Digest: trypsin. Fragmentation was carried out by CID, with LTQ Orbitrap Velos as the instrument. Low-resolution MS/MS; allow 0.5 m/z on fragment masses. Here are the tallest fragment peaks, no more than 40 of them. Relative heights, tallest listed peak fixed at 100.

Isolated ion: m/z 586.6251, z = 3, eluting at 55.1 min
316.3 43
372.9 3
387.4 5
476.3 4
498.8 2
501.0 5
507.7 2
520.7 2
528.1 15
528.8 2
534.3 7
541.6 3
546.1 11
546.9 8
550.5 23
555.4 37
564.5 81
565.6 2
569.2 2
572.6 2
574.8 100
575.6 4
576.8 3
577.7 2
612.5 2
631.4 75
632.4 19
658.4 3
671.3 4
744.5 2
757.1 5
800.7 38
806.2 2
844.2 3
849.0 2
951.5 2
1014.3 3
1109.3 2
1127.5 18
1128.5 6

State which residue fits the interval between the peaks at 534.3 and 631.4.
Peak-to-peak difference 97.1; matches proline (P), residue mass 97.1.

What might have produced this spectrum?
- ASSGDSHADWLPFVLR	99%

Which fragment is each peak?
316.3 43 y5^2
372.9 3 y6^2
387.4 5 y3
476.3 4 unassigned
498.8 2 b10-H2O^2
501.0 5 unassigned
507.7 2 b10^2
520.7 2 unassigned
528.1 15 y14-H2O^3
528.8 2 unassigned
534.3 7 y4
541.6 3 unassigned
546.1 11 unassigned
546.9 8 unassigned
550.5 23 y9-NH3^2
555.4 37 b11-H2O^2
564.5 81 b11^2
565.6 2 unassigned
569.2 2 unassigned
572.6 2 unassigned
574.8 100 unassigned
575.6 4 unassigned
576.8 3 unassigned
577.7 2 unassigned
612.5 2 unassigned
631.4 75 y5
632.4 19 y5 isotope
658.4 3 unassigned
671.3 4 y11^2
744.5 2 y6
757.1 5 y13^2
800.7 38 y14^2
806.2 2 unassigned
844.2 3 unassigned
849.0 2 unassigned
951.5 2 unassigned
1014.3 3 b10
1109.3 2 unassigned
1127.5 18 b11
1128.5 6 b11 isotope

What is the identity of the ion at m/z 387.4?
m/z 387.4: y3, the last 3 residues (VLR), charge 1+.

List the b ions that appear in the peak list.
b10 and b11.

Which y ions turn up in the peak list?
y3, y4, y5, y6, y11, y13 and y14.

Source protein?
Major facilitator superfamily (MFS) profile domain-containing protein (BN1708_012037, A0A0G4L5Q2), residues 691 to 706 (other genes whose proteins hold it: 1).